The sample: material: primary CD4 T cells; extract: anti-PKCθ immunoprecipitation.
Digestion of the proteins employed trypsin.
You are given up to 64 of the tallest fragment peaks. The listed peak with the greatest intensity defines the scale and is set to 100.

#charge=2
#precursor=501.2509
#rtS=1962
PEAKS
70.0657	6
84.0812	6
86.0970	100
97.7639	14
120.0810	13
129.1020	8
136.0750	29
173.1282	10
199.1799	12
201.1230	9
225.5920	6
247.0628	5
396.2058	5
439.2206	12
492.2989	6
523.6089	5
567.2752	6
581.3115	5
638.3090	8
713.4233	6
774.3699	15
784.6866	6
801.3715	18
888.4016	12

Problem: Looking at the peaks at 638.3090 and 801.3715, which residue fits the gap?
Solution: Gap: 163.0625 | Match: tyrosine (Y) | Residue mass: 163.0633

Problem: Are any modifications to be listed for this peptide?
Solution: No, none to report.

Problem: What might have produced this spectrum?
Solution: ISYAQYEK
Assignment confidence: 99%

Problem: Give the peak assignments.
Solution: {"84.0812": "K-NH3 immonium", "86.0970": "L/I immonium", "129.1020": "y1-H2O", "136.0750": "Y immonium", "173.1282": "a2", "201.1230": "b2", "439.2206": "y3", "567.2752": "y4", "638.3090": "y5", "801.3715": "y6", "888.4016": "y7"}

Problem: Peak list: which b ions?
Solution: b2.

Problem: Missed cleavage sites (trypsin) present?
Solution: None were missed.